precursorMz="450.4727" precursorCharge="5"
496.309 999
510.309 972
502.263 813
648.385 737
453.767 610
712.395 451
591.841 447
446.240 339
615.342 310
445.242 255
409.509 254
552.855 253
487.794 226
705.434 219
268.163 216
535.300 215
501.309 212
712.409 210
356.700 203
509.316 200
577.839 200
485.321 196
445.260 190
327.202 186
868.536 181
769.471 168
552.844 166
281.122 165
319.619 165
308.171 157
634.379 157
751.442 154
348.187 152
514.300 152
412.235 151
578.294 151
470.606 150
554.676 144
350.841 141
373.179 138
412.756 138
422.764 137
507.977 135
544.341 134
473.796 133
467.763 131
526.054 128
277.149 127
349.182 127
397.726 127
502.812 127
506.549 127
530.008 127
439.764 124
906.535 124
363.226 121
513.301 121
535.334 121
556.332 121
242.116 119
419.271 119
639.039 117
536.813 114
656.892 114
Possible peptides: {"ILRSKNGIHLYLKPLGPGSGK": "90%"}
Modified residues: none
Formula: C103H174N30O26
Share of listed intensity explained: 37%
Protein: Cytochrome P450 4B1 (Cyp4b1, Q64462)
Labelled peaks: 348.19: y4, 445.24: y5, 502.26: y6, 615.34: y7, 308.17: y7++, 712.40: y8, 356.70: y8++, 712.41: y20+++, 769.47: b7, 510.31: b9++, 648.39: b11++, 634.38: b17+++, 412.24: y9-NH3++, 501.31: b9-H2O++, 268.16: internal PLG, 485.32: internal LRSK

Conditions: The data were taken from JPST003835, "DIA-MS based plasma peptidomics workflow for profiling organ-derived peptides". The sample analysed here came from Mus musculus. Sample details: material: kidney; extract: endogenous peptide extract. A protease was not used on the sample before the peptides were measured. MS instrument: timsTOF HT.